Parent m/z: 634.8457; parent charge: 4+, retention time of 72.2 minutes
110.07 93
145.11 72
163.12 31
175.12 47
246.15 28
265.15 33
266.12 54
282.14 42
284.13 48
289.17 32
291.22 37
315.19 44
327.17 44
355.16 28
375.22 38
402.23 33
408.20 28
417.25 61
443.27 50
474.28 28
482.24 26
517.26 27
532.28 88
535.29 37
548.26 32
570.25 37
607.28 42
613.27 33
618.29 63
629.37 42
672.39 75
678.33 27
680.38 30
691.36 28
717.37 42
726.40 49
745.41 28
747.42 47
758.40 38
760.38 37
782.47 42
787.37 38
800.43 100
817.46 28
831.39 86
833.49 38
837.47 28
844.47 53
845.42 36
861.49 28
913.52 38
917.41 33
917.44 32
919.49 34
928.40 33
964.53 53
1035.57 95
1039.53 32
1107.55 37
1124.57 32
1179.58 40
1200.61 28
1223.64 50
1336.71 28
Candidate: [iTRAQ4plex]-YRNIGIMAHIDAGK[iTRAQ4plex]TTTTER
Probability: 0.60
Other contenders: none
Observed mass: 2535.354 Da
Identified fragments:
110.07 93 immonium H
145.11 72 tag ion
163.12 31 none
175.12 47 y1
246.15 28 none
265.15 33 none
266.12 54 none
282.14 42 none
284.13 48 none
289.17 32 none
291.22 37 none
315.19 44 none
327.17 44 none
355.16 28 none
375.22 38 none
402.23 33 none
408.20 28 none
417.25 61 none
443.27 50 none
474.28 28 none
482.24 26 none
517.26 27 none
532.28 88 none
535.29 37 none
548.26 32 none
570.25 37 none
607.28 42 none
613.27 33 none
618.29 63 none
629.37 42 none
672.39 75 none
678.33 27 none
680.38 30 none
691.36 28 none
717.37 42 none
726.40 49 none
745.41 28 none
747.42 47 none
758.40 38 none
760.38 37 none
782.47 42 none
787.37 38 none
800.43 100 none
817.46 28 none
831.39 86 none
833.49 38 none
837.47 28 none
844.47 53 b6-NH3
845.42 36 none
861.49 28 none
913.52 38 none
917.41 33 none
917.44 32 none
919.49 34 none
928.40 33 none
964.53 53 none
1035.57 95 none
1039.53 32 none
1107.55 37 none
1124.57 32 none
1179.58 40 none
1200.61 28 none
1223.64 50 y10
1336.71 28 y11

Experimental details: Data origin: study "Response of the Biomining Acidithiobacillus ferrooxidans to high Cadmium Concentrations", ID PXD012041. The sample was obtained from Acidithiobacillus ferrooxidans ATCC 53993. Recorded for this sample: strain: ATCC 53993; material: cells; itraq mix: control (114), adapted to 100 mM CdSO4 (115), 60 min shock in 75 mM CdSO4 (116). The proteins were cleaved with trypsin. The measurements were made on TripleTOF 5600.